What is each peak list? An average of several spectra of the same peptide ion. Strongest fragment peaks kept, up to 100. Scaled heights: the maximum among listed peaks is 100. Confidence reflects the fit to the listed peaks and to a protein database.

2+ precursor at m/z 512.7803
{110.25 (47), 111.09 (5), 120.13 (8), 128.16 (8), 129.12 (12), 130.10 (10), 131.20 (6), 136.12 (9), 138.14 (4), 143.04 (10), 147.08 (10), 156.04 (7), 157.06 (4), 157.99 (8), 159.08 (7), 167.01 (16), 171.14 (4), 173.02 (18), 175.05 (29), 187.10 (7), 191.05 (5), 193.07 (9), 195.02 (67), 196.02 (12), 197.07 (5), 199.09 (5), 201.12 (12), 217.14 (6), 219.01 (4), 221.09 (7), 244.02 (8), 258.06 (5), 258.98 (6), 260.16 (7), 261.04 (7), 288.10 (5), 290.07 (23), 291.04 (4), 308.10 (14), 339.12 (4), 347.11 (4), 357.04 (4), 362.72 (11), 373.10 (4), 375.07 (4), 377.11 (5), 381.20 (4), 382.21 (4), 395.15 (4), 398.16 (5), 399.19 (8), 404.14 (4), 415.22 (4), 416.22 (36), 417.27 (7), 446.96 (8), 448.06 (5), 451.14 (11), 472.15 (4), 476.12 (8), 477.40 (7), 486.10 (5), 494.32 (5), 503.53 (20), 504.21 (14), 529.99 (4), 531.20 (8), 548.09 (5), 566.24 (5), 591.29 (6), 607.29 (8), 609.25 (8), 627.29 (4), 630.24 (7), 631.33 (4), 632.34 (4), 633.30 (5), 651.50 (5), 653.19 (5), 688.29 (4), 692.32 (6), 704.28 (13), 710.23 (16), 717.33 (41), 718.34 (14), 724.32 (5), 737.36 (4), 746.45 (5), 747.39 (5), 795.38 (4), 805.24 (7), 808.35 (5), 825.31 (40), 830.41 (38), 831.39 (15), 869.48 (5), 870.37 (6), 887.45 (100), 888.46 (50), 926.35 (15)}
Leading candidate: HGLSVDQLR (0.99)
Modified residues: none | Elemental formula: C43H73N15O14 | Calculated monoisotopic mass: 1023.5461 Da | Explained intensity: 49%
Fragment annotation: 887.45 -> y8 | 195.02 -> b2 | 888.46 -> y8 M+1 | 717.33 -> y6 | 830.41 -> y7 | 416.22 -> y3 | 175.05 -> y1 | 290.07 -> b3-H2O | 503.53 -> precursor-H2O^2 | 167.01 -> a2 | 831.39 -> y7 M+1 | 718.34 -> y6 M+1 | 308.10 -> b3 | 531.20 -> y4 | 609.25 -> b6 | 476.12 -> b5-H2O | 399.19 -> y3-NH3 | 417.27 -> y3 M+1 | 630.24 -> y5 | 591.29 -> b6-H2O | 870.37 -> y8-NH3 | 398.16 -> y3-H2O | 377.11 -> b4-H2O | 494.32 -> b5 | 869.48 -> y8-H2O | 288.10 -> y2 | 395.15 -> b4 | 737.36 -> b7

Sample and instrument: The origin of the sample is Zea mays. Method used for fragmentation: HCD. MS2 resolution: low (0.5 m/z tolerance).